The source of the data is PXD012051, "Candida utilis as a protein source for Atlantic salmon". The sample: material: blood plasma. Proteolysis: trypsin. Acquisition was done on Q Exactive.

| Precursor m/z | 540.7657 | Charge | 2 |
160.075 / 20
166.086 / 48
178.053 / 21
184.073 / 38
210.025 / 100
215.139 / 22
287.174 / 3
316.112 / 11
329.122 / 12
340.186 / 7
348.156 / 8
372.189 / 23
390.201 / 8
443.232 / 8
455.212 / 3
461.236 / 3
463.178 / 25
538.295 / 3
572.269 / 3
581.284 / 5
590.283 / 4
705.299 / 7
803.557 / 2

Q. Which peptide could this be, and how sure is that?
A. ELFAEDPLF
Assignment confidence: 99%
Could also be: none found

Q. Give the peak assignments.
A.
y1+ 166.086
a2+ 215.139
int(AED) 316.112
int(FAE) 348.156
b3-H2O+ 372.189
b3+ 390.201
b4-H2O+ 443.232
int(EDPL) 455.212
b4+ 461.236
int(FAED) 463.178
b5-H2O+ 572.269
b5+ 590.283
b6+ 705.299

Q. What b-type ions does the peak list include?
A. b3, b4, b5 and b6.

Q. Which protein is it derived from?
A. Fetuin B (fetub, A0A1S3KK24), residues 503 to 511.

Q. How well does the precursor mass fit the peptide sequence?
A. Compared with the calculated m/z (540.7660), the error amounts to -0.6 ppm.